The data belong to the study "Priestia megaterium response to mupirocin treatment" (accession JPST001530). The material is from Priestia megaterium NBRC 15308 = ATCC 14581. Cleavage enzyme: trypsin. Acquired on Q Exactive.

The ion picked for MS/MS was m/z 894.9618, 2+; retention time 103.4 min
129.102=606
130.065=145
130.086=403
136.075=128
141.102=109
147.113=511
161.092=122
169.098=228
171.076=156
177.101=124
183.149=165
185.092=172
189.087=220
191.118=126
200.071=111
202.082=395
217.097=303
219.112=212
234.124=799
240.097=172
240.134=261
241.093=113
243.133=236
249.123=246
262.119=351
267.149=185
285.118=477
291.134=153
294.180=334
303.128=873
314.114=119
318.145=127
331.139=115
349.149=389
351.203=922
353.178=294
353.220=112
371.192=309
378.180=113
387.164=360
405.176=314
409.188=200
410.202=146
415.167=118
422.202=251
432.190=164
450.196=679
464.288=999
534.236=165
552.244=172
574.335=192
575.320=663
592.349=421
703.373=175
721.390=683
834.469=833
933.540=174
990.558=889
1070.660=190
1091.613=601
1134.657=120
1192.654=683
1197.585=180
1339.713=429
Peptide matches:
- TSNFFTTGVLEQLGFK - 99%
Modified residues: none
Molecular formula: C83H125N19O25
Monoisotopic mass: 1787.9094 Da
Error: -0.2 ppm
Backbone bonds with an ion: 14 of 15
Protein: Putative ABC transporter substrate-binding lipoprotein yhfQ (BG04_3167, A0A0B6AF84)
Residues: 211-226
Observed mass: 1787.909 Da
Ion assignments: y1-H2O 129.102, y1-NH3 130.086, y1 147.113, a2 161.092, b2-H2O 171.076, b2 189.087, internal SN 202.082, internal NF-CO 234.124, internal LE 243.133, internal FT 249.123, internal NF 262.119, b3-H2O 285.118, y2 294.180, b3 303.128, internal SNF-H2O 331.139, internal SNF 349.149, y3 351.203, internal LEQ 371.192, internal NFF 409.188, a4 422.202, b4-H2O 432.190, b4 450.196, y4 464.288, y5-NH3 575.320, y5 592.349, y6-H2O 703.373, y6 721.390, y7 834.469, y8 933.540, y9 990.558, y10 1091.613, y11 1192.654, b11 1197.585, y12 1339.713